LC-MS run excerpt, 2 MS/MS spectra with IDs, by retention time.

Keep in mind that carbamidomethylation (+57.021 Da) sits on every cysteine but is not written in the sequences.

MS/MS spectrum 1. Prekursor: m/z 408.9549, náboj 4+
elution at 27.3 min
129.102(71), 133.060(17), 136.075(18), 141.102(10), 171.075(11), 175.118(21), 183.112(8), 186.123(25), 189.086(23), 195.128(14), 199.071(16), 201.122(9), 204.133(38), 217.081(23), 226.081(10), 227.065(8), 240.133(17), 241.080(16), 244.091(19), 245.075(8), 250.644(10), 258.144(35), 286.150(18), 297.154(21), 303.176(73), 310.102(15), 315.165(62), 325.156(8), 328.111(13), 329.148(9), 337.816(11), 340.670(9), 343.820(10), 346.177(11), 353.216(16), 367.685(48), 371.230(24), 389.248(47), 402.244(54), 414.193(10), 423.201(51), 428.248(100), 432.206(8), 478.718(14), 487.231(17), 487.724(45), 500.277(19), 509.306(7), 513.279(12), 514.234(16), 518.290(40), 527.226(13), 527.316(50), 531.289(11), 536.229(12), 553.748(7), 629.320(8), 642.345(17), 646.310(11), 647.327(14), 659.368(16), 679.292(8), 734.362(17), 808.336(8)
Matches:
- KELGVDQESEEGKGK, probability 99%
Modifications: none
Identified fragments: {"y_1-H2O": 129.102, "y_2-H2O": 186.123, "internal-ES-CO": 189.086, "y_4++": 195.128, "internal-ES-H2O": 199.071, "y_2": 204.133, "internal-ES": 217.081, "b_2-H2O": 240.133, "internal-DQ": 244.091, "y_5-H2O++": 250.644, "b_2": 258.144, "y_6-H2O++": 315.165, "b_3-H2O": 353.216, "y_7++": 367.685, "b_3": 371.230, "y_4": 389.248, "y_8-H2O++": 423.201, "b_4": 428.248, "y_8++": 432.206, "y_9-H2O++": 487.231, "y_9-NH3++": 487.724, "y_5-H2O": 500.277, "b_5-H2O": 509.306, "y_5": 518.290, "b_5": 527.316, "y_10++": 553.748, "y_6-H2O": 629.320, "b_6": 642.345, "y_6": 647.327, "y_7": 734.362}

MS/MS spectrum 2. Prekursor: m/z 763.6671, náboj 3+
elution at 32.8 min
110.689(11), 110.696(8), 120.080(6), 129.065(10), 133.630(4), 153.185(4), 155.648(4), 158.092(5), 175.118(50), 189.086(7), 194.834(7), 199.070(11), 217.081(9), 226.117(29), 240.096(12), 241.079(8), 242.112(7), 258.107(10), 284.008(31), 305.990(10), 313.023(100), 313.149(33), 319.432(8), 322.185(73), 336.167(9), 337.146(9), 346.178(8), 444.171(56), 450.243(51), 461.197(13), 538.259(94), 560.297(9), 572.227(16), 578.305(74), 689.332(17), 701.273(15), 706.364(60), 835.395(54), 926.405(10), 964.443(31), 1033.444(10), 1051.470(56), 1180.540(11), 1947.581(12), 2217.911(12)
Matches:
- SPQPQPGSSDQESEEQQQFR, probability 99%
Modifications: none
Identified fragments: {"F immonium": 120.080, "y_1-NH3": 158.092, "y_1": 175.118, "internal-ES-CO": 189.086, "internal-ES-H2O": 199.070, "internal-ES": 217.081, "internal-PQ": 226.117, "internal-QE-H2O": 240.096, "internal-PGS": 242.112, "internal-QE": 258.107, "b_3": 313.149, "y_2": 322.185, "internal-PGSSD": 444.171, "y_3": 450.243, "b_5": 538.259, "internal-PGSSDQ": 572.227, "y_4": 578.305, "y_5-NH3": 689.332, "y_5": 706.364, "y_6": 835.395, "y_7": 964.443, "y_8": 1051.470}

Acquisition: Sample: Homo sapiens. The technique used to fragment the peptides was HCD.